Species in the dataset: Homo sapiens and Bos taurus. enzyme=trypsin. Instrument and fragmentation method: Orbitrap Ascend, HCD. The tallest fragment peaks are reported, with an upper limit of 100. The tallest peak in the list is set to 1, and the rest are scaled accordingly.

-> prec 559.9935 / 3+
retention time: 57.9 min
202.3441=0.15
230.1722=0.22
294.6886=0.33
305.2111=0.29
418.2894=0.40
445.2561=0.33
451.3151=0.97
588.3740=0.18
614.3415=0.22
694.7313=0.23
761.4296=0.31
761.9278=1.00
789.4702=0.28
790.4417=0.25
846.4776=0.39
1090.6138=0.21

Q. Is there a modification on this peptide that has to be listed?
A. Yes. To report: a TMTpro tag on the N-terminus and a TMTpro tag on K9.

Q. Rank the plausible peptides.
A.
1) [TMTpro]-ILEEGPFHK[TMTpro]: secure

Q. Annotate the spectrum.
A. y_2 2+ = 294.6886 | intact tag = 305.2111 | b_1 = 418.2894 | y_5 2+ = 445.2561 | y_1 = 451.3151 | y_2 = 588.3740 | b_8 2+ = 614.3415 | b_4 = 789.4702 | b_5 = 846.4776 | b_7 = 1090.6138

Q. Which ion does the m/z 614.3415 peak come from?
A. The signal at m/z 614.3415 is annotated b_8 2+: the first 8 residues (ILEEGPFH), charge 2+.

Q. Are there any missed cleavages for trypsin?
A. No, none.